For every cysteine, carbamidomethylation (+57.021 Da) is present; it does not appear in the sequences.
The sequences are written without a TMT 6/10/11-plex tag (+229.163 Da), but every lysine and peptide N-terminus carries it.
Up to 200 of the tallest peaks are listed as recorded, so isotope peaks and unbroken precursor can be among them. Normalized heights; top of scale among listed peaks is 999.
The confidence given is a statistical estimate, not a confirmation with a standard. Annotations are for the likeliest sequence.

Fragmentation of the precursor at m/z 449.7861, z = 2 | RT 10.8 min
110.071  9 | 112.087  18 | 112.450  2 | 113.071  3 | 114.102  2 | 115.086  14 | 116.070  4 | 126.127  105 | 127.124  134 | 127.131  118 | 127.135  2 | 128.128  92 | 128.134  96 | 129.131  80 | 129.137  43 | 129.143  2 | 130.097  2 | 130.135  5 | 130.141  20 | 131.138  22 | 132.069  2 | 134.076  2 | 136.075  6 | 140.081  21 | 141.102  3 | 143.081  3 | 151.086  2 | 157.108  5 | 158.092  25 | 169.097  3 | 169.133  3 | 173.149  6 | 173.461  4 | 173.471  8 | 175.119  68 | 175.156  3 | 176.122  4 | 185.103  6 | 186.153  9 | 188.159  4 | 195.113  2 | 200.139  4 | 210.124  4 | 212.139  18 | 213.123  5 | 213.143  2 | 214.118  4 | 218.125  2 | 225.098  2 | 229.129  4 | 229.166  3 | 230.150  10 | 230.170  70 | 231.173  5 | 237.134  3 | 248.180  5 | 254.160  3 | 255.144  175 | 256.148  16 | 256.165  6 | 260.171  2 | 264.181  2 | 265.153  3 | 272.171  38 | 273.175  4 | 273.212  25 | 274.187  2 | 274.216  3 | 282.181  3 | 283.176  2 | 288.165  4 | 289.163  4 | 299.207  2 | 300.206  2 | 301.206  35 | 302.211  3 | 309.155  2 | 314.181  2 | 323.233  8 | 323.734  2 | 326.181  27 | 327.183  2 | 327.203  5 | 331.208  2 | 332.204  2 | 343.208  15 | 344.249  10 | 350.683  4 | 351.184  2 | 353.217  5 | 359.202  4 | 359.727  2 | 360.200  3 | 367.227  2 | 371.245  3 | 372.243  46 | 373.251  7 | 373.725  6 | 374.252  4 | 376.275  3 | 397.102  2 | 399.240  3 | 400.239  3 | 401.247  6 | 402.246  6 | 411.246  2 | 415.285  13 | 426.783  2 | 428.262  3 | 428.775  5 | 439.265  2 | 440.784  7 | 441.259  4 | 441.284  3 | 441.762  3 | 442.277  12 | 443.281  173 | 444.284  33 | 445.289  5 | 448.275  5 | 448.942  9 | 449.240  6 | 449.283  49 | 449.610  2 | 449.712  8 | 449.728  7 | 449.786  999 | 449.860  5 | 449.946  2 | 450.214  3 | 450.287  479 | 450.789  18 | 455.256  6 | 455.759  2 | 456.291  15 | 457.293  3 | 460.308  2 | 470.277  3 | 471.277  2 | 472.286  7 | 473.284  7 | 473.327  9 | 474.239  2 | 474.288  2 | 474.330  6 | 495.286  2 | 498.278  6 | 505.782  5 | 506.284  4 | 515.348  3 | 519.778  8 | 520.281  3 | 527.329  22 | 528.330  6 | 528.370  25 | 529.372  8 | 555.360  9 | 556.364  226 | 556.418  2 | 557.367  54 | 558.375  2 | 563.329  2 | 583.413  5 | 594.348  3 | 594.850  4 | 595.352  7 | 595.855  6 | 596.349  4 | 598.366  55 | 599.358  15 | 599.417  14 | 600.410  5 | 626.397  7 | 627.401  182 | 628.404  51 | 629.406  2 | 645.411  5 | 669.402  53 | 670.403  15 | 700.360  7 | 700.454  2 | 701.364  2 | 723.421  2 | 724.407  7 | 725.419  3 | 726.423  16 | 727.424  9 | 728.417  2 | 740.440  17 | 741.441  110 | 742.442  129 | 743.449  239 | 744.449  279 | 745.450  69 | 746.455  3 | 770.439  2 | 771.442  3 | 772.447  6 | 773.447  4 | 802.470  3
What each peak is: 175.119 [y1] | 272.171 [y2] | 343.208 [y3] | 456.291 [y4] | 527.329 [y5] | 598.366 [y6] | 301.206 [b1] | 372.243 [b2] | 443.281 [b3] | 556.364 [b4] | 627.401 [b5] | 157.108 [y1-H2O] | 158.092 [y1-NH3] | 254.160 [y2-H2O] | 255.144 [y2-NH3] | 326.181 [y3-NH3] | 439.265 [y4-NH3] | 273.212 [a1] | 344.249 [a2] | 415.285 [a3] | 528.370 [a4] | 440.784 [precursor-H2O^2] | 449.786 [precursor^2] | 115.086 [int AA-CO] | 141.102 [int AP-CO] | 143.081 [int AA] | 169.097 [int AP] | 256.165 [int AAL] | 282.181 [int LAP] | 327.203 [int AALA] | 353.217 [int ALAP] | 112.087 [imm(R-NH3)] | 230.170 [intact tag] | 126.127 [reporter ion] | 127.124 [reporter ion] | 127.131 [reporter ion] | 127.135 [reporter ion] | 128.128 [reporter ion] | 128.134 [reporter ion] | 129.131 [reporter ion] | 129.137 [reporter ion] | 129.143 [reporter ion] | 130.135 [reporter ion] | 130.141 [reporter ion] | 131.138 [reporter ion] | 176.122 [y1 isotope] | 231.173 [intact tag isotope] | 256.148 [y2-NH3 isotope] | 273.175 [y2 isotope] | 274.216 [a1 isotope] | 302.211 [b1 isotope] | 327.183 [y3-NH3 isotope] | 373.251 [b2 isotope] | 441.284 [precursor-H2O^2 isotope] | 444.284 [b3 isotope] | 445.289 [b3 2nd isotope] | 457.293 [y4 isotope] | 528.330 [y5 isotope] | 529.372 [a4 isotope] | 557.367 [b4 isotope] | 558.375 [b4 2nd isotope] | 628.404 [b5 isotope] | 629.406 [b5 2nd isotope]
Top hit: AAALAPR, 0.99
Precursor mass error: -2.5 ppm
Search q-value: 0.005
Protein: 60S ribosomal protein L13 (CTHT_0045000, G0S992)
Order not fixed by the main ion series: none

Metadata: Sample from Thermochaetoides thermophila. Experimental condition: strain: CGMCC 3.17990; material: mycelium; medium: CCM medium; time: 3 days growth; temperature: 30, 50 and 55 °C mixed in one TMT set; fraction: 3. Cleavage enzyme: trypsin. Peptides were fragmented with HCD and the spectra were recorded on Q Exactive Plus.